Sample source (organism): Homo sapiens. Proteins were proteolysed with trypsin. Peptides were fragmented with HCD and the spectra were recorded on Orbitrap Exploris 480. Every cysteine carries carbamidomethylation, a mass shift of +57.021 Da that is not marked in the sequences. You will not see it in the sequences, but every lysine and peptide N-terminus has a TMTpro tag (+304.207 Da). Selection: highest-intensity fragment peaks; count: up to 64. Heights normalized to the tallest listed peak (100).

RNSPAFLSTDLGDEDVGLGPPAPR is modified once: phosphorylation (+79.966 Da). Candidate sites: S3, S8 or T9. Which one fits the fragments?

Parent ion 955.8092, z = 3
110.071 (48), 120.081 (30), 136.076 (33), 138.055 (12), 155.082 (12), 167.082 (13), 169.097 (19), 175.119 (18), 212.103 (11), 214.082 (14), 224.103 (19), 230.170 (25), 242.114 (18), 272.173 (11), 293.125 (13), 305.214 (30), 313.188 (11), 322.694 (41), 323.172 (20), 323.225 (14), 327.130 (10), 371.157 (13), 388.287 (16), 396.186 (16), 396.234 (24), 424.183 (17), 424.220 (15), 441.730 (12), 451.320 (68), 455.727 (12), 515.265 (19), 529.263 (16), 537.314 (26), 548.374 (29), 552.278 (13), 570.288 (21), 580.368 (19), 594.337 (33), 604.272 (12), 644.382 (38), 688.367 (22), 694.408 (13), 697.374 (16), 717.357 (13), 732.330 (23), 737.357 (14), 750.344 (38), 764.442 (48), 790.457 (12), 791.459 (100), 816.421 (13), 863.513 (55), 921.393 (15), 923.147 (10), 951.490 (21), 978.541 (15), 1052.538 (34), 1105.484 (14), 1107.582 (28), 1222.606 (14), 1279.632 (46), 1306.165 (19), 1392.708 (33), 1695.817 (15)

The observation of b5^2 at 455.727, b6^2 at 529.263 and y17 at 1695.817 is consistent with S3 and inconsistent with S8. The signal assigned to b5^2 at 455.727, b6^2 at 529.263 and y17 at 1695.817 is compatible with S3 and not with T9. S3 is the modified position, so the peptide reads RNS(ph)PAFLSTDLGDEDVGLGPPAPR.

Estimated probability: 0.99
Fragment annotation: immonium F 120.081, y1 175.119, y2 272.173, tag ion 305.214, b3-98^2 322.694, GPPA internal 323.172, b5^2 455.727, b6^2 529.263, y5 537.314, y6 594.337, b3-98 644.382, b10-98^2 688.367, b10^2 737.357, y8 764.442, y9 863.513, parent-98^3 923.147, y10 978.541, y11 1107.582, y12 1222.606, y13 1279.632, y14 1392.708, y17 1695.817